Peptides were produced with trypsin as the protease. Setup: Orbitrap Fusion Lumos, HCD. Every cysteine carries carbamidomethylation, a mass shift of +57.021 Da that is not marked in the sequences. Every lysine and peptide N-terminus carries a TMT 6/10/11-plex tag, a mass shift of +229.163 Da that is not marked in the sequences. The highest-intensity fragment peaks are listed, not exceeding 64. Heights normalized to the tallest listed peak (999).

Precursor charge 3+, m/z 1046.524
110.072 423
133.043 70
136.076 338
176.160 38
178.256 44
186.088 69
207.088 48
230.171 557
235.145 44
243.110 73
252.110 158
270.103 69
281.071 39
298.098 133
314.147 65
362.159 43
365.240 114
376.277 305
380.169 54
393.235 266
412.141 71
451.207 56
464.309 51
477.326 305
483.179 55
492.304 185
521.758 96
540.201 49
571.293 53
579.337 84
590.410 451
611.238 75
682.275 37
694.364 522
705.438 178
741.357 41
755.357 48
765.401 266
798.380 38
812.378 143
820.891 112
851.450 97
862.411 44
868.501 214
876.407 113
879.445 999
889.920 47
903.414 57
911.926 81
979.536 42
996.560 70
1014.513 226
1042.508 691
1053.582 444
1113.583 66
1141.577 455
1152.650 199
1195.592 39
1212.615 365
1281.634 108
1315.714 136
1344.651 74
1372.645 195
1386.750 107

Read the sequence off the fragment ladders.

From precursor m/z 1046.524 and charge 3+, the neutral mass comes to 3136.550 Da.

Take water plus a proton (19.018) as the start and read the y series from the C-terminus:
y1 376.277: +357.259 = K(+229.16)
y2 477.326: +101.049 = T
y3 590.410: +113.084 = L/I
y4 705.438: +115.028 = D
y5 868.501: +163.063 = Y
y6 996.560: +128.059 = Q
y7 1053.582: +57.022 = G
y8 1152.650: +99.068 = V
y9 1315.714: +163.064 = Y
y10 1386.750: +71.036 = A
Going from the last y ion to the whole peptide (MH+): 1750.81 = unidentified residues

Reading from the N-terminal end, the b series starts at a proton (1.007):
b1 393.235: +392.228 = Y with the terminal +229.16
b2 492.304: +99.069 = V
b3 579.337: +87.033 = S
b4 694.364: +115.027 = D
b5 765.401: +71.037 = A
b6 879.445: +114.044 = N
b7 1042.508: +163.063 = Y
b8 1141.577: +99.069 = V
b9 1212.615: +71.038 = A
b10 1372.645: +160.030 = C(+57.02)

Given the precursor mass, the b ion at 1372.645 and the y ion at 1386.750 break bonds that are 379.17 apart: unidentified residues

What the steps support is YVSDANYVAC<379.17>AYVGQYDLTK; they leave the rest open. Mass does not tell L from I, so L stands for either.

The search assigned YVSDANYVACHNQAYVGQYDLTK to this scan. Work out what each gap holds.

379.17 = HNQ (calculated 379.160)
Whole peptide: calculated 3136.533 Da, measured 3136.550.

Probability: 0.99
Fragment assignments:
376.277,y1
477.326,y2
590.410,y3
705.438,y4
868.501,y5
996.560,y6
1053.582,y7
1152.650,y8
1315.714,y9
1386.750,y10
393.235,b1
492.304,b2
579.337,b3
694.364,b4
765.401,b5
879.445,b6
1042.508,b7
1141.577,b8
1212.615,b9
1372.645,b10
755.357,b11^2+
812.378,b12^2+
876.407,b13^2+
911.926,b14^2+
979.536,y6-NH3
862.411,b6-NH3
1195.592,b9-NH3
903.414,b14-NH3^2+
365.240,a1
464.309,a2
851.450,a6
1014.513,a7
1113.583,a8
1344.651,a10
186.088,internal AN
243.110,internal NQ
252.110,internal HN
270.103,internal CH-CO
298.098,internal CH
314.147,internal NQA
380.169,internal HNQ
412.141,internal CHN
451.207,internal HNQA
483.179,internal ACHN
540.201,internal CHNQ
110.072,imm H
133.043,imm C(cam)
136.076,imm Y
230.171,tag ion